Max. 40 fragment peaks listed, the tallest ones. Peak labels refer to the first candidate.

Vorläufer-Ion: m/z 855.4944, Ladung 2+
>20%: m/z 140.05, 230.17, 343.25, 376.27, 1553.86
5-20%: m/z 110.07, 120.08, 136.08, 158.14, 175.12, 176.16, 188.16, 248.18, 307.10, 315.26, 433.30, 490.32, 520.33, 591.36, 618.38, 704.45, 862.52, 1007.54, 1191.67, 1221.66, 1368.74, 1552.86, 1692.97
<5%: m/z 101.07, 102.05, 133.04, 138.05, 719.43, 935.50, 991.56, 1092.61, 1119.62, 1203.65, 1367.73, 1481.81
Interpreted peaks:
376.27  y1 +K(tmt)
433.30  y2 +G
520.33  y3 +S
591.36  y4 +A
704.45  y5 +L
862.52  y7 +SA
991.56  y8 +E
1092.61  y9 +T
1367.73  y11 +FQ
343.25  b1 +(tmt)-L
490.32  b2 +F
618.38  b3 +Q
719.43  b4 +T
935.50  b6 +ES
1119.62  b8 +AL
1203.65  y10-NH3
315.26  a1
101.07  immonium Q
102.05  immonium E
120.08  immonium F
230.17  tag ion
Sequence: (tmt)-LFQTESALASGK(tmt) (99%)
Modified residues: a TMT 6/10/11-plex tag on the N-terminus and a TMT 6/10/11-plex tag on K12; Formula: C71[13C]8H130N16[15N]2O23; Backbone bonds with an ion: 11 of 11; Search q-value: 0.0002; Taxon: Nematostella vectensis; Measured neutral mass: 1708.974 Da; Order not fixed by the main ion series: none

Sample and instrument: Derived from Nematostella vectensis. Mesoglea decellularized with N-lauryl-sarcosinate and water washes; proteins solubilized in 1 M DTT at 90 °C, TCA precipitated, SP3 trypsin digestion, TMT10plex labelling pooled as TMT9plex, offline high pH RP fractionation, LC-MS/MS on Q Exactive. Sample details: material: decellularized mesoglea (extracellular matrix). Peptides were generated by digestion with trypsin. Run on Q Exactive.